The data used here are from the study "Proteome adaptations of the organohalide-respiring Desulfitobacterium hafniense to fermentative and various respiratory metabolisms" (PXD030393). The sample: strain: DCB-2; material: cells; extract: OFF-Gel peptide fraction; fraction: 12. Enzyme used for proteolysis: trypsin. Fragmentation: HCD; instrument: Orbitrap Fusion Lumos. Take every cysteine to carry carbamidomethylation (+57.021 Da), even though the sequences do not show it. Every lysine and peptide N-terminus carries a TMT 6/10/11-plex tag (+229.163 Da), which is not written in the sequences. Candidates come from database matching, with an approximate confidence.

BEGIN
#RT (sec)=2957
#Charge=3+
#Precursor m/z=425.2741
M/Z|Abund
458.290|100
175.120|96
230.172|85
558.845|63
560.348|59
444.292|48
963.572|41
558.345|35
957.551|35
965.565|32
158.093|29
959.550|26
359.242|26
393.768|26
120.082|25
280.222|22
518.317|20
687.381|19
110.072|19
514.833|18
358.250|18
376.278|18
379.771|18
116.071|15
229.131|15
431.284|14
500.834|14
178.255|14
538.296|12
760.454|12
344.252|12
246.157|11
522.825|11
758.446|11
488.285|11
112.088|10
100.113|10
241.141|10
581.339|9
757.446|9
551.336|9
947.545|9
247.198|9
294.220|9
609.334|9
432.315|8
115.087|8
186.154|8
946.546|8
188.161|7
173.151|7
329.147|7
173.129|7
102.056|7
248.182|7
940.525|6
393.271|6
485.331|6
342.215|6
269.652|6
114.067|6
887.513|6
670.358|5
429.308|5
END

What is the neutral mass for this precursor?
That works out to 1272.800 Da: (m/z − 1.00728) × 3.

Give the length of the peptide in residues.
It contains 7 residues.

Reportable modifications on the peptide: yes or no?
No modification to report.

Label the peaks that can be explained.
- imm. E, 102.056
- imm. R-NH3, 112.088
- y1-NH3+, 158.093
- y1+, 175.120
- y2-NH3+, 229.131
- whole tag, 230.172
- y2+, 246.157
- b1++, 294.220
- internal QAE, 329.147
- y3-NH3+, 342.215
- b2++, 358.250
- y3+, 359.242
- b3++, 393.768
- b4++, 458.290
- y4+, 488.285
- b5++, 514.833
- y6-NH3+, 670.358
- y6+, 687.381

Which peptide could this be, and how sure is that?
KQAEIAR
How sure: 99%

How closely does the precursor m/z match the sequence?
The calculated m/z equals 425.2713; accordingly, the error equals +6.7 ppm.